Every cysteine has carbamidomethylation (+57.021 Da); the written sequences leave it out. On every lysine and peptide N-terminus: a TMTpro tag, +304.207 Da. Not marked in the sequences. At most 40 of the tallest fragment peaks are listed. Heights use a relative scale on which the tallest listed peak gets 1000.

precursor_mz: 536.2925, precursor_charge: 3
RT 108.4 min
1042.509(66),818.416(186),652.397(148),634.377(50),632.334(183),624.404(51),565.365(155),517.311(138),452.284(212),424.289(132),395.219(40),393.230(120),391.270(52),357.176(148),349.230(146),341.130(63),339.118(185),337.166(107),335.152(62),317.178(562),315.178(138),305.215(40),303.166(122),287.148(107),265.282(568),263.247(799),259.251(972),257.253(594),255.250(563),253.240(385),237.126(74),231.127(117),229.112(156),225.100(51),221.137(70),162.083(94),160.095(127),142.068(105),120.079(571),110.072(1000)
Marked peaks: y4 at 517.311, y5 at 632.334, y6 at 818.416, y8 at 1042.509, b1 at 452.284, b2 at 565.365, b3 at 652.397, b3-18 at 634.377, a1 at 424.289, a3 at 624.404, int. DQI at 357.176, imm. H at 110.072, imm. F at 120.079, whole tag at 305.215
Candidate: FLSHWDQITR (very high, 99%)
Modified residues: only the fixed ones
Calculated mass: 1605.8588 Da
Mass error: -2.0 ppm
Explained intensity: 33%
Cleavages seen: 6 of 9
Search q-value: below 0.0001
Residues the ladder does not order: Q7-R10

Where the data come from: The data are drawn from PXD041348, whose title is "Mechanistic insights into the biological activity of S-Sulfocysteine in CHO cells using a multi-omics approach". The material is from Cricetulus griseus. Sample details: run type: fraction series; strain: CHO-K1 GS; material: cells; extract: tryptic peptides, high pH reversed-phase fraction; fraction: fraction 4. Peptides were generated by digestion with trypsin. These spectra were measured on timsTOF Pro.